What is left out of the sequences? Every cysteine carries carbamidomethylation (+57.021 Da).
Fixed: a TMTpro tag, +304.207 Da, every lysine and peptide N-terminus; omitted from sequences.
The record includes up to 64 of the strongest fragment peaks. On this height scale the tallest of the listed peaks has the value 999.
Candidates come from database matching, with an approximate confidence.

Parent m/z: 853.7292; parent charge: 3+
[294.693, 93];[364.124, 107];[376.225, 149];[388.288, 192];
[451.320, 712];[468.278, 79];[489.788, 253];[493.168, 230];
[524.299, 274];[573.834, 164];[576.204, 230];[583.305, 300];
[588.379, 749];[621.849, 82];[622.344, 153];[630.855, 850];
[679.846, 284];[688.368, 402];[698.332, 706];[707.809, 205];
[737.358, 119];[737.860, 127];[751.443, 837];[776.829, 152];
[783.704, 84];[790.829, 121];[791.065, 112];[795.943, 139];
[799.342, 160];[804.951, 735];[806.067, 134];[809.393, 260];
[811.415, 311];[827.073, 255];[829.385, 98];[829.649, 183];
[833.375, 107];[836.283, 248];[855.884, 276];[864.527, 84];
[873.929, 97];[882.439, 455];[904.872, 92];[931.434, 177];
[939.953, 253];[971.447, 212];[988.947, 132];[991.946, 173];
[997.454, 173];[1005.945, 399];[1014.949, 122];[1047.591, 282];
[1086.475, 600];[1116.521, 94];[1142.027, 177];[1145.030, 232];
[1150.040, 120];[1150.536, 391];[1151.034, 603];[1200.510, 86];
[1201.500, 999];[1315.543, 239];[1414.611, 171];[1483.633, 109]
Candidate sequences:
- YDDICDDNVS[+79.9663]NIYHK - confident, 99%
Elemental formula: C95[13C]14H166N23[15N]4O39PS
Theoretical neutral mass: 2558.1646 Da
Intensity explained: 61%
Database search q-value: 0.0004
Taxon: Plasmodium falciparum
Observed mass: 2558.166 Da
Order not fixed by the main ion series: none
Identified fragments: 451.32 (y1), 588.38 (y2), 294.69 (y2(2+)), 751.44 (y3), 376.23 (y3(2+)), 864.53 (y4), 489.79 (y5(2+)), 679.85 (y8(2+)), 737.36 (y9(2+)), 931.43 (y12(2+)), 988.95 (y13(2+)), 468.28 (b1), 583.31 (b2), 698.33 (b3), 811.42 (b4), 971.45 (b5), 1086.48 (b6), 1201.50 (b7), 1315.54 (b8), 1414.61 (b9), 1047.59 (y6-98), 524.30 (y6-98(2+)), 573.83 (y7-98(2+)), 630.86 (y8-98(2+)), 688.37 (y9-98(2+)), 882.44 (y12-98(2+)), 939.95 (y13-98(2+)), 1483.63 (b10-98), 1005.95 (b14-98(2+)), 737.86 (y9(2+) 13C)

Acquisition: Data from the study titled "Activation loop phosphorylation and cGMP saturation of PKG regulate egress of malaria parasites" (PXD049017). The sample was obtained from Plasmodium falciparum 3D7. Sample conditions: strain: 3D7; material: schizonts; treatment: compound 2 for 2 h then washout for 15 min; extract: phosphopeptides (SMOAC TiO2 and Fe-NTA), high pH reversed-phase fraction; tmt mix: PKG-GFP control, pkg T695A and pkg T695E lines (rapamycin treated), 3 biological x 2 technical replicates; fraction: 4. Protease: trypsin. Which instrument and fragmentation? Orbitrap Eclipse and CID.